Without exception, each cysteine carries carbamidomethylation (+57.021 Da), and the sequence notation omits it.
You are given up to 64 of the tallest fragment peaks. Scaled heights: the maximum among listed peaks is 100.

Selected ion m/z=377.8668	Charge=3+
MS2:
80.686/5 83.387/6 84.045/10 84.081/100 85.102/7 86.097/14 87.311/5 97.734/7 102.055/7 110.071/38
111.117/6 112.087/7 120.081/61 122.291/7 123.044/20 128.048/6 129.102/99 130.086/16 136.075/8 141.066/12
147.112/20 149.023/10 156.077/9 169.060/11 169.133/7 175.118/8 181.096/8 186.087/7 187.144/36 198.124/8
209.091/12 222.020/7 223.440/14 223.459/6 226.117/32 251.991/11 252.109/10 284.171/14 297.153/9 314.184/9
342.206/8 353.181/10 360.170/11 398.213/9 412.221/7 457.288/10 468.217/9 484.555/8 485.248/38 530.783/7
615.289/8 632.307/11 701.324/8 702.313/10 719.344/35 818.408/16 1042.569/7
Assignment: ANKVSFSNHK 99%
Formula: C49H78N16O15 | Share of listed intensity explained: 62% | Bond coverage: 9 of 9 | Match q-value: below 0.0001
Matched peaks: immonium K-NH3 84.081, immonium H 110.071, immonium F 120.081, y1-H2O 129.102, y1-NH3 130.086, y1 147.112, b2-NH3 169.060, b2 186.087, b4-H2O++ 198.124, y2 284.171, b3-NH3 297.153, b3 314.184, y6++ 360.170, y3 398.213, y4-NH3 468.217, y4 485.248, y9++ 530.783, y5-NH3 615.289, y5 632.307, y6-H2O 701.324, y6-NH3 702.313, y6 719.344, y7 818.408

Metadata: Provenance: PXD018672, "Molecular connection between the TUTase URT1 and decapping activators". The biological material was derived from Arabidopsis thaliana. Protease used: trypsin.